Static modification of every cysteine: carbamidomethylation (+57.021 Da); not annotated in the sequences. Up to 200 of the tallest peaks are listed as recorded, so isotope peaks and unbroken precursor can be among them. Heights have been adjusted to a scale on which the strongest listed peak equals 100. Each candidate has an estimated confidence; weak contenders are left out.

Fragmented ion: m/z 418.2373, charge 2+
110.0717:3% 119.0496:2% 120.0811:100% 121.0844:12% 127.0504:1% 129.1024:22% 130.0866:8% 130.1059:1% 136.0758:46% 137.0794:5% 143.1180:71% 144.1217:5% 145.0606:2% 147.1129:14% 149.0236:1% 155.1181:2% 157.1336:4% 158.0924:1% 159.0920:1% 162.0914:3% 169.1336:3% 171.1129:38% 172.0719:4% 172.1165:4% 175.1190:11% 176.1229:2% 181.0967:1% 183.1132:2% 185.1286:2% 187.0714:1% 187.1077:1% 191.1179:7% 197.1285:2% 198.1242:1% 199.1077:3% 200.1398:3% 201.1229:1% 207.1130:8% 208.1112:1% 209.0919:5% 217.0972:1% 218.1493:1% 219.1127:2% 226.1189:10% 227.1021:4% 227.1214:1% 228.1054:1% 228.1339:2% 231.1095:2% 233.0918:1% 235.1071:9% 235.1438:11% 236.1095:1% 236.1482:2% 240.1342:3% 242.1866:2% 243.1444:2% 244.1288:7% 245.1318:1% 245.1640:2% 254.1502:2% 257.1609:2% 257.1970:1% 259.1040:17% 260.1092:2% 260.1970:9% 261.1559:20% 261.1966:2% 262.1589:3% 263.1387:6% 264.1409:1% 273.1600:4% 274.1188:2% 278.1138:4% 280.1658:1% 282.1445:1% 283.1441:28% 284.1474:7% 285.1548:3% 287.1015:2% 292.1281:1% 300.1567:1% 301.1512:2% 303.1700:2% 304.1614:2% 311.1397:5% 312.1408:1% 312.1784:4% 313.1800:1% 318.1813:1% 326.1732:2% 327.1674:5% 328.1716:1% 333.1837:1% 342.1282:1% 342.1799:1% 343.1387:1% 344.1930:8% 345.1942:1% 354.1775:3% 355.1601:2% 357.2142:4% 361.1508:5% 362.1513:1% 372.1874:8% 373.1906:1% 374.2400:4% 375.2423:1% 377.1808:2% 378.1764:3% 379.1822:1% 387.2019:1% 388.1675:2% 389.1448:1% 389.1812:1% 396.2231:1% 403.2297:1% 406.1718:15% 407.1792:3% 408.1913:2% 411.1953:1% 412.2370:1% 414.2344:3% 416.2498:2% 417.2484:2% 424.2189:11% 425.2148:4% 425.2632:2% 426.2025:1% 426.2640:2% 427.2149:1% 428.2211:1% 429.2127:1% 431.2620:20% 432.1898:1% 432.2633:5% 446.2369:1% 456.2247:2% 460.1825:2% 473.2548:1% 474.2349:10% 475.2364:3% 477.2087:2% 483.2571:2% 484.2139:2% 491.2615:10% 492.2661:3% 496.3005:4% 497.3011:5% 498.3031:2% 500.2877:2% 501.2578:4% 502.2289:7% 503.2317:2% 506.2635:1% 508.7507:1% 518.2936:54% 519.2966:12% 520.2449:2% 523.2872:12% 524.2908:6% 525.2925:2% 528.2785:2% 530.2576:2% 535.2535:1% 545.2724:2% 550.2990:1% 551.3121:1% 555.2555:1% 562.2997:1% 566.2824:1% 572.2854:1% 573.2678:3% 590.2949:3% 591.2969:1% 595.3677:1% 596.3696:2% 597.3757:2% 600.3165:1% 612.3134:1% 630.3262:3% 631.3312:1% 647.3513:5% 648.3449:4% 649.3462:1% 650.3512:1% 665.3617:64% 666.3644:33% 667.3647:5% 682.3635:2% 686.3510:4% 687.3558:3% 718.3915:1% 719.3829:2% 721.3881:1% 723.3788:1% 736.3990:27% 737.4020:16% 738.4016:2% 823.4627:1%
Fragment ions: imm F at 120.0811, imm F isotope at 121.0844, int SG-H2O at 127.0504, y1-H2O at 129.1024, y1-NH3 at 130.0866, y1-H2O isotope at 130.1059, a2 at 143.1180, a2 isotope at 144.1217, int SG at 145.0606, y1 at 147.1129, b2 at 171.1129, int GN at 172.0719, b2 isotope at 172.1165, int AF-CO at 191.1179, int NI-CO at 200.1398, int FS-CO at 207.1130, int FS-H2O at 217.0972, int AF at 219.1127, int NI at 228.1339, int FS at 235.1071, int FS isotope at 236.1095, y2-H2O at 242.1866, int SGN at 259.1040, int SGN isotope at 260.1092, y2 at 260.1970, int FSG-H2O at 274.1188, int GNI at 285.1548, int FSG at 292.1281, b3 at 318.1813, y6 2+ at 333.1837, y3-NH3 at 357.2142, int SGNI at 372.1874, int SGNI isotope at 373.1906, y3 at 374.2400, y3 isotope at 375.2423, b4-H2O at 387.2019, int FSGN at 406.1718, int FSGN isotope at 407.1792, y4-NH3 at 414.2344, y4 at 431.2620, y4 isotope at 432.2633, y5-H2O at 500.2877, y5 at 518.2936, y5 isotope at 519.2966, y6-H2O at 647.3513, y6 at 665.3617, y6 isotope at 666.3644, y6 2nd isotope at 667.3647, y7-H2O at 718.3915, y7 at 736.3990, y7 isotope at 737.4020, y7 2nd isotope at 738.4016
Candidate peptides:
* VAFSGNIK - secure, 99%
Monoisotopic mass: 834.4600 Da
Error: +0.1 ppm
Intensity explained: 58%
Bonds covered: 7 of 7
From protein: Serine/threonine-protein kinase ATR (ATR, Q13535)
Species: Homo sapiens
Precursor neutral mass: 834.460 Da

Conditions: The material is from Homo sapiens. Cleavage enzyme: trypsin. The fragmentation method was HCD.